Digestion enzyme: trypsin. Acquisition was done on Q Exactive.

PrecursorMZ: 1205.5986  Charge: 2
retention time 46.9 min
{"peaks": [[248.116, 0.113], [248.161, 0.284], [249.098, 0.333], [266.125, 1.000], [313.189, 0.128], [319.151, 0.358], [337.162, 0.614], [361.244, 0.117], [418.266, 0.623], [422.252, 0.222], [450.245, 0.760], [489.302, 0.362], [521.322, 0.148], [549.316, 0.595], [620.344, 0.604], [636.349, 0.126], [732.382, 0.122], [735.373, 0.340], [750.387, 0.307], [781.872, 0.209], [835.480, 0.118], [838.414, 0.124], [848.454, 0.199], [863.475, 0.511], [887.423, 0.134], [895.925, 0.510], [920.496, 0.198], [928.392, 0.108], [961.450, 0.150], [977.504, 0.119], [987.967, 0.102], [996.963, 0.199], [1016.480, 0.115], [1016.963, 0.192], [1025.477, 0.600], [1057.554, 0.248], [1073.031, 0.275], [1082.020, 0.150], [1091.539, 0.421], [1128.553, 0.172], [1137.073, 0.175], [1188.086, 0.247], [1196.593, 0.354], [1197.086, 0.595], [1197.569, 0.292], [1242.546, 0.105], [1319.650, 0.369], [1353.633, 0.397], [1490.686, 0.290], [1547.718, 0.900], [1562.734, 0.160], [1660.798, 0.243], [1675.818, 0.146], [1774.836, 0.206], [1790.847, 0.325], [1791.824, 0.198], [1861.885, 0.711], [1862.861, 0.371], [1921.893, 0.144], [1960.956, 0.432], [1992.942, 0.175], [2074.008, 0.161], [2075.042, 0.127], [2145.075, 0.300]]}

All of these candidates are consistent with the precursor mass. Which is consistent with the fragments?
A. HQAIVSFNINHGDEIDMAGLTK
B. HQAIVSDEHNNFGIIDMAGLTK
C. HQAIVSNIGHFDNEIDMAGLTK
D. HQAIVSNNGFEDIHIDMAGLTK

The answer is HQAIVSNIGHFDNEIDMAGLTK, option C. b and y ions matched to peaks: 32 for A, 31 for B, 42 for C and 34 for D.

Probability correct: 99%
Assigned peaks:
248.161,y2
361.244,y3
418.266,y4
489.302,y5
620.344,y6
735.373,y7
848.454,y8
977.504,y9
1091.539,y10
1353.633,y12
1490.686,y13
1547.718,y14
1660.798,y15
1774.836,y16
1861.885,y17
1960.956,y18
2074.008,y19
2145.075,y20
1073.031,y20^2+
1137.073,y21^2+
266.125,b2
337.162,b3
450.245,b4
549.316,b5
636.349,b6
750.387,b7
863.475,b8
920.496,b9
1057.554,b10
1319.650,b12
1562.734,b14
781.872,b14^2+
1675.818,b15
838.414,b15^2+
1790.847,b16
895.925,b16^2+
1921.893,b17
961.450,b17^2+
1992.942,b18
996.963,b18^2+
1025.477,b19^2+
1082.020,b20^2+
1128.553,y21-NH3^2+
248.116,b2-H2O
249.098,b2-NH3
319.151,b3-H2O
732.382,b7-H2O
887.423,b16-NH3^2+
987.967,b18-H2O^2+
1016.480,b19-H2O^2+
1016.963,b19-NH3^2+
422.252,a4
521.322,a5
835.480,a8
1196.593,precursor-H2O^2+
1197.086,precursor-NH3^2+
313.189,QAI internal